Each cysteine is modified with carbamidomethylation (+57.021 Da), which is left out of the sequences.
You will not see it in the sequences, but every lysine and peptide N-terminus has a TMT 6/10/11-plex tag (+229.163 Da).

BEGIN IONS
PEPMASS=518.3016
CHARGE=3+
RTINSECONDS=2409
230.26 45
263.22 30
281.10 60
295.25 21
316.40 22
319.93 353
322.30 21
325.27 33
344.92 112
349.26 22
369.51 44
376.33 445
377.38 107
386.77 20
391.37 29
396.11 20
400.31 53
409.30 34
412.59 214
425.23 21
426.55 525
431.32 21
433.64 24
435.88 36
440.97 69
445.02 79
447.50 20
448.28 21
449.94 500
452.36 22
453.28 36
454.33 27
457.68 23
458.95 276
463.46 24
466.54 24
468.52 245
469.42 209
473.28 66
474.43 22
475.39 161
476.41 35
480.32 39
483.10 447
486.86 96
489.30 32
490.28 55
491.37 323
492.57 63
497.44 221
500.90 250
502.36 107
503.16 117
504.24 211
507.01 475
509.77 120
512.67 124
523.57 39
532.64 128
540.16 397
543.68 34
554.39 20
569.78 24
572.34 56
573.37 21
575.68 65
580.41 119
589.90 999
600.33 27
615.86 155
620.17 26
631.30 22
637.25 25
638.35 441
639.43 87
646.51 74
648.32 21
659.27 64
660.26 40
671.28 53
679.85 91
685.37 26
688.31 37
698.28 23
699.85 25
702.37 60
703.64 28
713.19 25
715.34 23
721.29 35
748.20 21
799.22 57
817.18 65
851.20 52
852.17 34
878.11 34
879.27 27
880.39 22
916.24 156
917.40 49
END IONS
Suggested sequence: THYGYINVK
Match probability: 95%
PTMs: only the fixed ones; Molecular formula: C67[13C]8H115N15[15N]2O18; Calculated monoisotopic mass: 1551.8815 Da; Precursor error: +0.9 ppm; Intensity explained: 26%; Backbone bonds with an ion: 7 of 8; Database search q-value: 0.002; Species: Homo sapiens; Neutral mass: 1551.883 Da; Residues the ladder does not order: T1-H2
Matched peaks:
376.33,y1 +K
475.39,y2 +V
468.52,b2 +TH
631.30,b3 +Y
688.31,b4 +G
344.92,b4²⁺
426.55,b5²⁺ +Y
483.10,b6²⁺ +I
540.16,b7²⁺ +N
580.41,b8-H2O²⁺
512.67,precursor-H2O³⁺
377.38,y1 isotope
476.41,y2 isotope

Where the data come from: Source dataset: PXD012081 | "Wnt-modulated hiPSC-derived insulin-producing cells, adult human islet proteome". The sample was prepared from Homo sapiens. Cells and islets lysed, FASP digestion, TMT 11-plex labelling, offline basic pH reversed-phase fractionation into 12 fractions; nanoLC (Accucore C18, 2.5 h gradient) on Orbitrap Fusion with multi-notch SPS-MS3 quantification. The digestion used trypsin. Instrument: Orbitrap Fusion, CID. The fragment scans are low resolution (about ±0.5 m/z).